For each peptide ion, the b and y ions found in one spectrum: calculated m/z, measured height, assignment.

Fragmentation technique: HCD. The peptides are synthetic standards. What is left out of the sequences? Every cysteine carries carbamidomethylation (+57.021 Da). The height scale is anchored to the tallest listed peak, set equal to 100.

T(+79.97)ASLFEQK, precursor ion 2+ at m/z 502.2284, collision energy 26
147.113, 26 "y1" | 253.058, 12 "b2" | 275.171, 39 "y2" | 340.090, 4 "b3" | 376.203, 3 "y6++" |
404.214, 21 "y3" | 411.721, 4 "y7++" | 551.282, 100 "y4" | 664.366, 41 "y5" | 751.398, 55 "y6" |
822.436, 19 "y7"

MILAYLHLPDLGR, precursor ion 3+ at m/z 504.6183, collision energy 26
245.132, 18 "b2" | 345.224, 10 "y3" | 358.216, 3 "b3" | 404.227, 7 "y7++" | 421.733, 1 "b7++" |
460.769, 4 "y8++" | 542.301, 11 "y9++" | 557.304, 20 "y5" | 577.819, 23 "y10++" | 634.362, 100 "y11++" |
670.388, 9 "y6" | 690.904, 18 "y12++" | 807.447, 10 "y7" | 920.531, 2 "y8"

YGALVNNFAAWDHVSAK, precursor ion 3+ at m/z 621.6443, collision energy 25
147.113, 11 "y1" | 218.150, 5 "y2" | 221.092, 69 "b2" | 292.129, 63 "b3" | 305.182, 11 "y3" |
404.250, 4 "y4" | 405.213, 17 "b4" | 421.711, 4 "y7++" | 457.230, 9 "y8++" | 492.749, 4 "y9++" |
504.282, 11 "b5" | 541.309, 8 "y5" | 566.283, 6 "y10++" | 618.325, 2 "b6" | 623.304, 15 "y11++" |
656.336, 14 "y6" | 680.326, 63 "y12++" | 729.860, 100 "y13++" | 732.367, 9 "b7" | 786.402, 58 "y14++" |
821.920, 40 "y15++" | 842.416, 30 "y7" | 850.431, 66 "y16++" | 879.436, 2 "b8" | 913.453, 33 "y8" |
984.490, 29 "y9" | 1131.558, 7 "y10" | 1245.601, 3 "y11" | 1359.644, 6 "y12"

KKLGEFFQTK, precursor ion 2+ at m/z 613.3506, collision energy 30
147.113, 28 "y1" | 248.160, 21 "y2" | 257.197, 20 "b2" | 370.281, 10 "b3" | 376.219, 7 "y3" |
523.287, 8 "y4" | 540.298, 7 "b9++" | 549.303, 47 "y9++" | 556.345, 6 "b5" | 670.356, 12 "y5" |
850.482, 6 "b7" | 856.420, 45 "y7" | 969.504, 100 "y8" | 978.541, 17 "b8" | 1079.588, 12 "b9" |
1097.599, 31 "y9"

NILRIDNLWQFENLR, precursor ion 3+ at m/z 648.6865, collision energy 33
175.119, 12 "y1" | 228.134, 12 "b2" | 288.203, 6 "y2" | 339.682, 2 "y5++" | 341.218, 2 "b3" |
402.246, 21 "y3" | 403.711, 2 "y6++" | 420.240, 5 "b7++" | 476.782, 3 "b8++" | 496.751, 1 "y7++" |
497.319, 4 "b4" | 531.289, 31 "y4" | 569.822, 7 "b9++" | 610.404, 2 "b5" | 633.851, 3 "b10++" |
678.357, 100 "y5" | 707.385, 1 "b11++" | 725.430, 22 "b6" | 802.421, 3 "y12++" | 806.416, 97 "y6" |
839.473, 60 "b7" | 858.963, 31 "y13++" | 915.505, 1 "y14++" | 952.557, 81 "b8" | 992.495, 29 "y7" |
1138.637, 16 "b9" | 1219.622, 1 "y9" | 1266.695, 3 "b10"

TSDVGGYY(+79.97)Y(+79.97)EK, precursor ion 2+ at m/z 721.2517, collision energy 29
147.113, 6 "y1" | 189.087, 4 "b2" | 304.114, 46 "b3" | 403.182, 3 "b4" | 491.653, 3 "y6++" |
519.185, 4 "y3" | 569.698, 10 "y8++" | 762.215, 13 "y4" | 925.278, 10 "y5" | 982.299, 35 "y6" |
1039.321, 100 "y7" | 1138.389, 16 "y8" | 1253.416, 15 "y9"

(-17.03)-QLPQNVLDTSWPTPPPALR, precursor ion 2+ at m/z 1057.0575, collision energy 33
175.119, 10 "y1" | 288.203, 5 "y2" | 322.176, 2 "b3" | 450.235, 4 "b4" | 456.293, 6 "y4" |
553.346, 11 "y5" | 564.278, 26 "b5" | 650.398, 100 "y6" | 663.346, 97 "b6" | 776.430, 9 "b7" |
848.499, 94 "y8" | 891.457, 1 "b8" | 944.999, 2 "y17++" | 992.505, 6 "b9" | 1034.578, 22 "y9" |
1121.610, 15 "y10" | 1222.658, 15 "y11" | 1337.685, 19 "y12" | 1450.769, 29 "y13" | 1549.837, 4 "y14" |
1663.880, 2 "y15"

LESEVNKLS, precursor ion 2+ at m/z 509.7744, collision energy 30
106.050, 28 "y1" | 219.134, 9 "y2" | 243.134, 100 "b2" | 330.166, 10 "b3" | 347.229, 12 "y3" |
400.711, 4 "b7++" | 453.232, 3 "y8++" | 459.209, 6 "b4" | 461.272, 23 "y4" | 558.277, 24 "b5" |
560.340, 25 "y5" | 689.383, 9 "y6" | 776.415, 83 "y7" | 800.415, 17 "b7" | 905.457, 20 "y8" |
913.499, 9 "b8"

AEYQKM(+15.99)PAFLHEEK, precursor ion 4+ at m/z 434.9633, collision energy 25
147.113, 18 "y1" | 201.087, 39 "b2" | 271.632, 6 "y4++" | 276.155, 9 "y2" | 324.171, 4 "y8+++" |
328.174, 5 "y5++" | 364.150, 2 "b3" | 401.708, 7 "y6++" | 405.198, 4 "y3" | 415.881, 8 "y10+++" |
432.700, 3 "b7++" | 437.227, 5 "y7++" | 458.568, 4 "y11+++" | 468.218, 2 "b8++" | 485.753, 48 "y8++" |
487.899, 2 "b12+++" | 492.209, 4 "b4" | 512.922, 100 "y12+++" | 542.257, 21 "y4" | 555.936, 17 "y13+++" |
559.271, 8 "y9++" | 620.304, 5 "b5" | 623.318, 24 "y10++" | 655.341, 15 "y5" | 687.348, 3 "y11++" |
802.409, 30 "y6" | 873.446, 5 "y7" | 970.499, 10 "y8"

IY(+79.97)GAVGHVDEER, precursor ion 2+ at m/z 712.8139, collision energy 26
175.119, 13 "y1" | 304.162, 31 "y2" | 357.121, 32 "b2" | 392.683, 1 "y6++" | 414.142, 16 "b3" |
421.194, 2 "y7++" | 433.204, 24 "y3" | 470.728, 3 "y8++" | 485.180, 56 "b4" | 506.246, 3 "y9++" |
534.757, 49 "y10++" | 548.231, 26 "y4" | 584.248, 32 "b5" | 641.269, 6 "b6" | 647.299, 25 "y5" |
656.272, 54 "y11++" | 778.328, 19 "b7" | 784.358, 24 "y6" | 841.380, 100 "y7" | 877.397, 14 "b8" |
940.448, 33 "y8" | 992.424, 15 "b9" | 1011.485, 6 "y9" | 1068.507, 31 "y10" | 1121.466, 15 "b10" |
1250.509, 6 "b11" | 1311.536, 3 "y11"

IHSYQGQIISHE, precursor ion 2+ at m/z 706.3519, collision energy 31
148.060, 8 "y1" | 251.150, 100 "b2" | 285.119, 43 "y2" | 338.182, 26 "b3" | 372.151, 42 "y3" |
485.235, 23 "y4" | 501.246, 4 "b4" | 598.320, 9 "y5" | 632.825, 4 "b11++" | 649.810, 58 "y11++" |
783.400, 13 "y7" | 814.384, 13 "b7" | 911.458, 9 "y8" | 927.468, 25 "b8" | 1040.552, 11 "b9" |
1074.521, 23 "y9" | 1127.584, 8 "b10" | 1161.553, 89 "y10"

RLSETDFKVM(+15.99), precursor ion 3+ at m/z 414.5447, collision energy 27
166.053, 54 "y1" | 265.122, 29 "y2" | 270.192, 27 "b2" | 270.646, 10 "y4++" | 328.160, 2 "y5++" |
357.224, 44 "b3" | 378.683, 2 "y6++" | 393.217, 46 "y3" | 486.267, 100 "b4" | 540.285, 75 "y4" |
587.315, 18 "b5" | 655.312, 51 "y5" | 702.342, 19 "b6" | 756.360, 10 "y6"

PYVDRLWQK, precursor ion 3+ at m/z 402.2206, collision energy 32
147.113, 98 "y1" | 261.123, 49 "b2" | 275.171, 20 "y2" | 316.164, 24 "b5++" | 360.192, 7 "b3" |
365.722, 22 "y5++" | 372.706, 9 "b6++" | 423.235, 16 "y6++" | 461.251, 13 "y3" | 465.745, 4 "b7++" |
472.769, 80 "y7++" | 475.219, 7 "b4" | 529.775, 4 "b8++" | 554.301, 100 "y8++" | 574.335, 7 "y4" |
631.320, 20 "b5" | 730.436, 18 "y5" | 744.404, 20 "b6" | 845.463, 78 "y6" | 930.483, 13 "b7" |
944.531, 38 "y7"

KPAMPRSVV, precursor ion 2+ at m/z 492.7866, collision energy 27
118.086, 2 "y1" | 226.155, 9 "b2" | 297.192, 2 "b3" | 428.233, 7 "b4" | 428.739, 78 "y8++" |
434.247, 7 "b8++" | 557.341, 26 "y5" | 688.381, 15 "y6" | 759.418, 38 "y7" | 856.471, 100 "y8"